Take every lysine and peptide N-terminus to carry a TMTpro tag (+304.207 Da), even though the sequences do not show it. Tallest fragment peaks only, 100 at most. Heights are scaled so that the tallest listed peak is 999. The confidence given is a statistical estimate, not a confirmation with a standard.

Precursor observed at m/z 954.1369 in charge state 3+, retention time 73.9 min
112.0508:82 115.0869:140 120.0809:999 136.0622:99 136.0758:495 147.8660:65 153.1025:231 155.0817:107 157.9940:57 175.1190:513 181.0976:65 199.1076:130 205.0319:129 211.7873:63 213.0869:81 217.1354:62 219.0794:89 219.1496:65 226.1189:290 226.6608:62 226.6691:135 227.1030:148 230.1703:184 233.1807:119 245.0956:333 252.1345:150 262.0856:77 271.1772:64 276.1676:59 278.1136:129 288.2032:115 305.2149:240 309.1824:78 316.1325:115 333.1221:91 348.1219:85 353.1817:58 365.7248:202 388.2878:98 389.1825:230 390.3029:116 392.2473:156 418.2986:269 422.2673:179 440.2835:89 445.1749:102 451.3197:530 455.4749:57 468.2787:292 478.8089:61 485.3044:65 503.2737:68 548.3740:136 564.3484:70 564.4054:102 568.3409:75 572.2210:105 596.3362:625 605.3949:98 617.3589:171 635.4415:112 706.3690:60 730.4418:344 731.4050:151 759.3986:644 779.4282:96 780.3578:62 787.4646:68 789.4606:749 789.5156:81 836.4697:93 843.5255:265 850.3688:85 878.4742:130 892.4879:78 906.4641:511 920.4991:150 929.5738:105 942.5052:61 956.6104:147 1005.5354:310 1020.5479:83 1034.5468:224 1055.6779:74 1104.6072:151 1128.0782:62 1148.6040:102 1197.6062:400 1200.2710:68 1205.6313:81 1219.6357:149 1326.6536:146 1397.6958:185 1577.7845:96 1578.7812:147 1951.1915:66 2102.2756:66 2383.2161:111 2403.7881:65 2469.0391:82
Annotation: y1 +R 175.1190; y2 +L 288.2032; y4 +YI 564.3484; y6 +PQ 789.4606; y7 +M 920.4991; y8 +N 1034.5468; y9 +Y 1197.6062; y10 +E 1326.6536; y11 +A 1397.6958; b1 +Y 468.2787; b2 +Q 596.3362; b3 +Y 759.3986; b4 +F 906.4641; b5 +V 1005.5354; b6 +V 1104.6072; b7 +D 1219.6357; y2-NH3 271.1772; y13-CH4SO 1577.7845; a1 440.2835; a2 568.3409; a3 731.4050; a4 878.4742; DP internal 213.0869; M(+15.99)A internal 219.0794; PQ internal 226.1189; PM(+15.99) internal 245.0956; YN internal 278.1136; PM(+15.99)A internal 316.1325; M(+15.99)AE internal 348.1219; PQY internal 389.1825; PM(+15.99)AE internal 445.1749; Imm-F 120.0809; Imm-Y 136.0758; tag ion 305.2149; y13-CH4SO iso1 1578.7812
Top candidate: YQYFVVDPM(+15.99)AEYNMPQYILR
Estimated probability: 99%
Chemical formula: C127[13C]7H195N27[15N]2O36S2; Mass error: -1.7 ppm; Intensity explained: 55%; Backbone bonds with an ion: 16 of 19; Precursor neutral mass: 2859.389 Da; Residues whose order the peaks leave open: P8-M9, P15-Q16, Y17-I18

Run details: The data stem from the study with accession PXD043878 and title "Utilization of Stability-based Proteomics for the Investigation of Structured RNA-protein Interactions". Sample origin: Homo sapiens. Experimental condition: strain: LNCaP; material: nuclear lysate. Peptides were generated by digestion with trypsin. MS instrument: Orbitrap Exploris 480 | fragmentation: HCD.